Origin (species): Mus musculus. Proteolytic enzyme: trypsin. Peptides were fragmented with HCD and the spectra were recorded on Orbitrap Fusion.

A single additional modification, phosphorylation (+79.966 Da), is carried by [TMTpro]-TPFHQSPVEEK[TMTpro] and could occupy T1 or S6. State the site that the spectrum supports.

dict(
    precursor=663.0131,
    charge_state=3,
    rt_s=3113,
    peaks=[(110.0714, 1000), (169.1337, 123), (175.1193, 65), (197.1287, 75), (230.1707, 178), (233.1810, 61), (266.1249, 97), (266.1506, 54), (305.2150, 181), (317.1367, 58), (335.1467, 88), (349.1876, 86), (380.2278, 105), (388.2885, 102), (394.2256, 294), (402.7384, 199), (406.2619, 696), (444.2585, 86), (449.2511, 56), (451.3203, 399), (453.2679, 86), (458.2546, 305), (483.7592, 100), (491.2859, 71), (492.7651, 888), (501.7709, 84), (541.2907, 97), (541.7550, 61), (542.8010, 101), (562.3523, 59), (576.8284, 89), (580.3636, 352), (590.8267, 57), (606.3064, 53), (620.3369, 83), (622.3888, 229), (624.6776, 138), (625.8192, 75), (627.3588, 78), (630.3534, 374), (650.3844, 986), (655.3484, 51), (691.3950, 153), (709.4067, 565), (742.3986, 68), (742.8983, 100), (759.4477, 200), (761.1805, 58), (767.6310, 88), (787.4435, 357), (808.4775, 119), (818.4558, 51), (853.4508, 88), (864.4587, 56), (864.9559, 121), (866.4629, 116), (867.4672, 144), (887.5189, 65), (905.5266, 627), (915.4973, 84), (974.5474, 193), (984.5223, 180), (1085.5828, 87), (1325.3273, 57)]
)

A modification at S6 accounts for b1 at 406.2619, b3 at 650.3844 and b4 at 787.4435, whereas one at T1 does not. [TMTpro]-TPFHQS[Phospho]PVEEK[TMTpro], with S6 as the site.

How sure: very strong, 99%
Peak labels:
m/z 451.3203: y1
m/z 580.3636: y2
m/z 709.4067: y3
m/z 808.4775: y4
m/z 905.5266: y5
m/z 453.2679: y5^2+
m/z 406.2619: b1
m/z 650.3844: b3
m/z 787.4435: b4
m/z 394.2256: b4^2+
m/z 915.4973: b5
m/z 458.2546: b5^2+
m/z 541.7550: b6^2+
m/z 562.3523: y2-H2O
m/z 691.3950: y3-H2O
m/z 887.5189: y5-H2O
m/z 444.2585: y5-H2O^2+
m/z 974.5474: y6-H3PO4
m/z 620.3369: y8-H3PO4^2+
m/z 742.3986: y10-H3PO4^2+
m/z 449.2511: b5-H2O^2+
m/z 984.5223: b6-H3PO4
m/z 492.7651: b6-H3PO4^2+
m/z 541.2907: b7-H3PO4^2+
m/z 590.8267: b8-H3PO4^2+
m/z 655.3484: b9-H3PO4^2+
m/z 622.3888: a3
m/z 759.4477: a4
m/z 630.3534: parent-H3PO4^3+
m/z 169.1337: internal PV-CO
m/z 197.1287: internal PV
m/z 266.1249: internal HQ
m/z 110.0714: imm(H)
m/z 305.2150: tag ion
m/z 742.8983: y10-H3PO4^2+ isotope